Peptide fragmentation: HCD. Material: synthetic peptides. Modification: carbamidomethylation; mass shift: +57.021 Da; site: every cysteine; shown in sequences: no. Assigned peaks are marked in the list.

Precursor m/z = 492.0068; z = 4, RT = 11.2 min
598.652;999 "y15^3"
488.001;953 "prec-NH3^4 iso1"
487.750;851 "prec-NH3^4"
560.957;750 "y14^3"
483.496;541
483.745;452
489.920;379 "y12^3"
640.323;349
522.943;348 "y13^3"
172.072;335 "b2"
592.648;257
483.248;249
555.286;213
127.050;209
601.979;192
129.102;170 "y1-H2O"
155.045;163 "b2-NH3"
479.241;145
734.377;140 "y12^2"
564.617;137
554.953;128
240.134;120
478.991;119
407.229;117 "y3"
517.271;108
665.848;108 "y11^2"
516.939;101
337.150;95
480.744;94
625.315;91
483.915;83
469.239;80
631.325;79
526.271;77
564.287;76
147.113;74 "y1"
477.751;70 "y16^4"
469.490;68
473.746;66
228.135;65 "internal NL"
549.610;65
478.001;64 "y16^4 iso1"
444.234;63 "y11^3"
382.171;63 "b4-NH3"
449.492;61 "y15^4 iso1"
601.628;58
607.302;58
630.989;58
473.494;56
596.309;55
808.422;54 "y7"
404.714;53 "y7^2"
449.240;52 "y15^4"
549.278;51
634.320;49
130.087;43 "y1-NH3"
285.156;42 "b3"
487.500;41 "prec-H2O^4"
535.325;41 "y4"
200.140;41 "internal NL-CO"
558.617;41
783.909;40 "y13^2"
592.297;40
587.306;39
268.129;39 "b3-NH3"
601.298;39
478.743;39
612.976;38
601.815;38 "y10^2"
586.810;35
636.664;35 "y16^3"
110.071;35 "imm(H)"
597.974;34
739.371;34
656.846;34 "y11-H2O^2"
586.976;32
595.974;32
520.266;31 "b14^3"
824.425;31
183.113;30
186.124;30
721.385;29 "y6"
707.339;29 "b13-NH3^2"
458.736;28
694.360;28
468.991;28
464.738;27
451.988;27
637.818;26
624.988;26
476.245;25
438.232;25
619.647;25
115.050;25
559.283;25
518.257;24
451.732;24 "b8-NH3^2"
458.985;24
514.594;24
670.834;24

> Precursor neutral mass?
In daltons, 1963.998, from (m/z − 1.00728) × 4.

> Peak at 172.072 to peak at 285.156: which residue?
For a gap of 113.084, the match is leucine or isoleucine (L/I), with residue mass 113.084.

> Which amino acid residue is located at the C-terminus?
Lysine, written K.

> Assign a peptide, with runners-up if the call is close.
GNLNVHQRTHSGEKPYK
ID confidence: 99%